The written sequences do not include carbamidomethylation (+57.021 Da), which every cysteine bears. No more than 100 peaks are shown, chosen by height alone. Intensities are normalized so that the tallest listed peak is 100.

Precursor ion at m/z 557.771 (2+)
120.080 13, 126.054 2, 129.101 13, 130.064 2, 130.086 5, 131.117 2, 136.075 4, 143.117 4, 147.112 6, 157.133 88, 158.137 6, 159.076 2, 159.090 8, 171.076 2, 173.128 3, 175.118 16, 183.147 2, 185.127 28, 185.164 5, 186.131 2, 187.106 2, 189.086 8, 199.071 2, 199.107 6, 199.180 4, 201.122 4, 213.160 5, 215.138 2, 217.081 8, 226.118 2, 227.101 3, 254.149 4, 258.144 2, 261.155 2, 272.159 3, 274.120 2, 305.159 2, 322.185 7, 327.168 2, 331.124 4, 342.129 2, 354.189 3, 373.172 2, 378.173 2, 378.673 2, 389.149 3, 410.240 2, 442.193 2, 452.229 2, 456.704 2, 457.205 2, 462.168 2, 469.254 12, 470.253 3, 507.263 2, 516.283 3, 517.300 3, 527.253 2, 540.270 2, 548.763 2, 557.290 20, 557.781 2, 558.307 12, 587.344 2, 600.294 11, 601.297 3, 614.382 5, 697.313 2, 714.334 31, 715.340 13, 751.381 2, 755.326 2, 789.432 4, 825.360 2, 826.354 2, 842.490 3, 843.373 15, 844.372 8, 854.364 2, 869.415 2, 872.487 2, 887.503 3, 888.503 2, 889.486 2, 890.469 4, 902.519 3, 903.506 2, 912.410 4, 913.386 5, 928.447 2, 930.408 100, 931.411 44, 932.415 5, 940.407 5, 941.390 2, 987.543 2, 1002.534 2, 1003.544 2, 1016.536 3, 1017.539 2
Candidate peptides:
#1 ALSENMFFR - 99%
Modifications: none
Elemental formula: C50H75N13O14S
Matched intensity: 69%
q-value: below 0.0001
Protein: Protein DDI1 homolog 1 (ddi-1, Q17569)
Residues: 146-154
Residues whose order the peaks leave open: A1-L2
Fragment assignments: 175.12 y_1, 322.19 y_2, 469.25 y_3, 600.29 y_4, 714.33 y_5, 843.37 y_6, 930.41 y_7, 185.13 b_2, 272.16 b_3, 940.41 b_8, 305.16 y_2-17, 452.23 y_3-17, 697.31 y_5-17, 825.36 y_6-18, 826.35 y_6-17, 913.39 y_7-17, 456.70 y_7-18^2, 254.15 b_3-18, 157.13 a_2, 548.76 prec-18^2, 173.13 int(LS-28), 189.09 int(SE-28), 199.07 int(SE-18), 201.12 int(LS), 217.08 int(SE), 331.12 int(SEN), 120.08 imm. F, 158.14 a_2+i, 186.13 b_2+i, 457.21 y_7-18^2+i, 470.25 y_3+i, 601.30 y_4+i, 715.34 y_5+i, 844.37 y_6+i, 931.41 y_7+i, 932.42 y_7+2i

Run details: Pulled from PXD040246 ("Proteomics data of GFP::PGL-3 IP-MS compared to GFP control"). The sample analysed here came from Caenorhabditis elegans. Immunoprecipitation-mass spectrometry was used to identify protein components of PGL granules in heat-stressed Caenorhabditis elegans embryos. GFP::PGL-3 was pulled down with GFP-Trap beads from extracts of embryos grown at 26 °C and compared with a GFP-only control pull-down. Sample conditions: material: embryos; treatment: heat stress (26 °C); extract: GFP-Trap immunoprecipitation. The protein sample was treated with trypsin for digestion. MS2 spectra: HCD, acquired on Orbitrap Exploris 480.